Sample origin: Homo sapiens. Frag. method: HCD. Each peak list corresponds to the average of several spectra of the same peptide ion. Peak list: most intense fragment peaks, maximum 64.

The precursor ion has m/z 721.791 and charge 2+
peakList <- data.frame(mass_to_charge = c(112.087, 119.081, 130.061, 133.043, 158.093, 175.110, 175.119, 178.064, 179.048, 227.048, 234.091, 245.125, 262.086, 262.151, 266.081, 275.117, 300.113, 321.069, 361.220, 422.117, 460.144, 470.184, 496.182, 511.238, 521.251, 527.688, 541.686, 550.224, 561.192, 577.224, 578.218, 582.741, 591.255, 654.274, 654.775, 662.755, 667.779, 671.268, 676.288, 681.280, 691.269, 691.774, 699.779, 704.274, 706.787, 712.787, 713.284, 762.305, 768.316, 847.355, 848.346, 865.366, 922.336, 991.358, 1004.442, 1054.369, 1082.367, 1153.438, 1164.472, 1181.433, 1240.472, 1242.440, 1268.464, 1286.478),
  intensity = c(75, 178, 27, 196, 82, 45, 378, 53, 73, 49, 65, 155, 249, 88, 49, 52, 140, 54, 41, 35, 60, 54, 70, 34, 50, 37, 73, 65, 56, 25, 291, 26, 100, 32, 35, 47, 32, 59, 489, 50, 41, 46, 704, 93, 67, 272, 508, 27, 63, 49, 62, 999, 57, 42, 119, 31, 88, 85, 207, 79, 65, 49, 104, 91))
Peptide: TC(cam)C(cam)RPSC(cam)C(cam)VSR
Probability: 99%
Runners-up: none
Mods: carbamidomethylation on C2, carbamidomethylation on C3, carbamidomethylation on C7 and carbamidomethylation on C8
Matched intensity: 66%
Cleavages seen: 10 of 10
Peak assignments:
mz,ion
865.37,y7
713.28,precursor-NH3^2+
175.12,y1
578.22,b4
712.79,precursor-H2O^2+
262.09,b2
1164.47,y9-NH3
133.04,immonium C(cam)
245.13,y2-NH3
1004.44,y8-NH3
1268.46,b10
591.26,y9^2+
262.15,y2
1082.37,b8
1153.44,a9
158.09,y1-NH3
1181.43,b9
112.09,immonium R-NH3
541.69,b8^2+
234.09,a2
550.22,a4
1240.47,a10
768.32,y6
848.35,y7-NH3
671.27,y10^2+
922.34,b7
561.19,b4-NH3
321.07,C(cam)C(cam) internal
521.25,y4
681.28,y5
847.36,y7-H2O
662.76,y10-NH3^2+
361.22,y3
422.12,b3
511.24,y8^2+
1054.37,a8
762.31,b6
582.74,y9-NH3^2+